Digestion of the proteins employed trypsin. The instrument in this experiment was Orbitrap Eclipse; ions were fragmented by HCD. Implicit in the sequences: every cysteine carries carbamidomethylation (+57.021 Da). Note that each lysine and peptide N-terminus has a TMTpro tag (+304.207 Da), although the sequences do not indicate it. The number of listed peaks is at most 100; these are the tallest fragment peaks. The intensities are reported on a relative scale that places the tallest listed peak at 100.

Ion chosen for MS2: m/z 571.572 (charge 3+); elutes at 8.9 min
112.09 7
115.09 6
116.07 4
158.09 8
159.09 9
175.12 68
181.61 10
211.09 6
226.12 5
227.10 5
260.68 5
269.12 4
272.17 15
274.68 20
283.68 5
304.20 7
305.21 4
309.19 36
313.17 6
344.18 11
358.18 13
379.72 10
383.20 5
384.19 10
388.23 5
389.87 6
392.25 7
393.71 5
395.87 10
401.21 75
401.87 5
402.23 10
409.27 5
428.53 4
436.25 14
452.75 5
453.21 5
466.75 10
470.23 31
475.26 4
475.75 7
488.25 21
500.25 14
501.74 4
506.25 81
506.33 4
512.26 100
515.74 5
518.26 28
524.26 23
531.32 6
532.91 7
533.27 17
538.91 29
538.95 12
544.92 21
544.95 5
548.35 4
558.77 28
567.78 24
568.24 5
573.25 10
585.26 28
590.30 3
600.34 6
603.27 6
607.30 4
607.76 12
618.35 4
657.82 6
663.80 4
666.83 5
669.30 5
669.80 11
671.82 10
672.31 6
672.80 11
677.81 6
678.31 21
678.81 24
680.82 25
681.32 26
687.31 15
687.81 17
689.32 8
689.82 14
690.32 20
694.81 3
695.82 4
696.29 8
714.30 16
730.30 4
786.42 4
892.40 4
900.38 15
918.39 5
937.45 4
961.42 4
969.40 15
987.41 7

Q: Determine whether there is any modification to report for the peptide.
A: Yes, it bears phosphorylation on S3 and phosphorylation on S7.

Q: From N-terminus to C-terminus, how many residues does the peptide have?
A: It contains 10 residues.

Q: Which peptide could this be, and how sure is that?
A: SRS(+79.97)WEDS(+79.97)PER
Est. probability: 0.99

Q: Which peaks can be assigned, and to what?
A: 112.09 -> immonium R-NH3, 158.09 -> y1-NH3, 159.09 -> immonium W, 175.12 -> y1, 274.68 -> b2(2+), 305.21 -> cleaved tag, 309.19 -> b3-H3PO4(2+), 358.18 -> b3(2+), 383.20 -> y3-H2O, 384.19 -> y3-NH3, 392.25 -> b1, 401.21 -> y3, 402.23 -> b4-H3PO4(2+), 466.75 -> b5-H3PO4(2+), 470.23 -> y4-H3PO4, 515.74 -> b5(2+), 524.26 -> b6-H3PO4(2+), 531.32 -> b2-NH3, 538.91 -> prec-H3PO4(3+), 548.35 -> b2, 573.25 -> b6(2+), 585.26 -> y5-H3PO4, 607.76 -> b7-H3PO4(2+), 714.30 -> y6-H3PO4, 900.38 -> y7-H3PO4

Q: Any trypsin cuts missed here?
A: 1, located after R2.